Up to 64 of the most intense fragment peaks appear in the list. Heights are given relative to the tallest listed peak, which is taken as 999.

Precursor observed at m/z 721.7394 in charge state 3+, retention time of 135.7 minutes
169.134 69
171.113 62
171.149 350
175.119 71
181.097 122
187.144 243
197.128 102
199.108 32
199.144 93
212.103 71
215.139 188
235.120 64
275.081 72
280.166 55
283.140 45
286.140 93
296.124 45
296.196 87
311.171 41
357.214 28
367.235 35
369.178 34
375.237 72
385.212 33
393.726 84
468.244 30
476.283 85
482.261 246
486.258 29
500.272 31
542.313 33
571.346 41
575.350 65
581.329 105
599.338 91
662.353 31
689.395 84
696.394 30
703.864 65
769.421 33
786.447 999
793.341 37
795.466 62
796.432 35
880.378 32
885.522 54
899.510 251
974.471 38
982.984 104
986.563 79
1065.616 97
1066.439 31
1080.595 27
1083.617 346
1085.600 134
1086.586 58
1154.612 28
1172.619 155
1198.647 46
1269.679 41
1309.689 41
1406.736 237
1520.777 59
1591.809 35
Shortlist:
1. TLLGDVPVVADPTVPNVTVTR (99%)
Modifications: none
Molecular formula: C96H163N25O31
Calculated mass: 2162.1947 Da
Mass error: +0.8 ppm
Cleavages seen: 16 of 20
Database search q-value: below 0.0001
Protein: Rho GDP-dissociation inhibitor 2 (Arhgdib, Q61599)
Position in protein: 50-70
Order not shown by the fragments: T1-L2, L3-D5, V19-T20
Peak assignments:
169.134 69 ?
171.113 62 internal LG
171.149 350 ?
175.119 71 y1
181.097 122 internal PT-H2O
187.144 243 a2
197.128 102 b2-H2O
199.108 32 internal PT
199.144 93 ?
212.103 71 internal PN
215.139 188 b2
235.120 64 ?
275.081 72 ?
280.166 55 ?
283.140 45 ?
286.140 93 internal LGD
296.124 45 ?
296.196 87 internal VPV
311.171 41 internal VPN
357.214 28 ?
367.235 35 b4-H2O
369.178 34 internal GDVP
375.237 72 y3
385.212 33 y7-NH3²⁺
393.726 84 y7²⁺
468.244 30 ?
476.283 85 y4
482.261 246 b5-H2O
486.258 29 ?
500.272 31 b5
542.313 33 y10²⁺
571.346 41 a6
575.350 65 y5
581.329 105 b6-H2O
599.338 91 b6
662.353 31 ?
689.395 84 y6
696.394 30 b7
703.864 65 ?
769.421 33 y7-NH3
786.447 999 y7
793.341 37 ?
795.466 62 b8
796.432 35 ?
880.378 32 ?
885.522 54 y8
899.510 251 ?
974.471 38 ?
982.984 104 ?
986.563 79 y9
1065.616 97 y10-H2O
1066.439 31 ?
1080.595 27 b11
1083.617 346 y10
1085.600 134 ?
1086.586 58 ?
1154.612 28 ?
1172.619 155 ?
1198.647 46 y11
1269.679 41 y12
1309.689 41 ?
1406.736 237 ?
1520.777 59 ?
1591.809 35 ?
Further peaks fit a co-eluting peptide: VVGGC[+57.0215]VANPHSWPWQISLR (3+), giving b2 199.14, y7 899.51, y9 1172.62, y10 1309.69, y11 1406.74, y12 1520.78, y13 1591.81

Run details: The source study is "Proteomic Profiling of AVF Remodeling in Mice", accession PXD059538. The material is from Mus musculus. Experimental condition: material: inferior vena cava tissue; time: postoperative day 7. Digestion enzyme: trypsin. MS instrument: Q Exactive HF.